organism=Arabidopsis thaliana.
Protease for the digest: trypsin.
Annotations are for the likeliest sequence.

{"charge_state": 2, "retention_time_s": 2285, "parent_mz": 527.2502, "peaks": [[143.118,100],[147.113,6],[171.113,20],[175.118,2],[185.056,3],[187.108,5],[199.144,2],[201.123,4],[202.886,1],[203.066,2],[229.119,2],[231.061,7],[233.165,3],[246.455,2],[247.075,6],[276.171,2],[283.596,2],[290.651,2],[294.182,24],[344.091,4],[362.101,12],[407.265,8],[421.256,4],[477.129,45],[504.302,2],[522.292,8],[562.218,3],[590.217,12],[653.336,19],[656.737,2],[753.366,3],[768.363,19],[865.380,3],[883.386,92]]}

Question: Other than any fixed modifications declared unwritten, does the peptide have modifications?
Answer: No, none.

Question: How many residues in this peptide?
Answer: Peptide length = 9 residues.

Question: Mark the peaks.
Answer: 147.113 is y1+, 294.182 is y2+, 407.265 is y3+, 522.292 is y4+, 653.336 is y5+, 768.363 is y6+, 883.386 is y7+, 171.113 is b2+, 276.171 is y2-H2O+, 865.380 is y7-H2O+, 143.118 is a2+, 201.123 is int(ID-CO), 203.066 is int(DD-CO), 229.119 is int(ID), 231.061 is int(DD), 247.075 is int(DM), 362.101 is int(DDM), 477.129 is int(DDMD)

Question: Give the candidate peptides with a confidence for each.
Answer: GIDDMDIFK, secure, 99%

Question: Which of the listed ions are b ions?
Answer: b2.

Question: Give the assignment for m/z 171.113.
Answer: The identity of the m/z 171.113 peak is b2+: the first 2 residues (GI), charge 1+.

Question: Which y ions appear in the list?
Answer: y1, y2, y3, y4, y5, y6 and y7.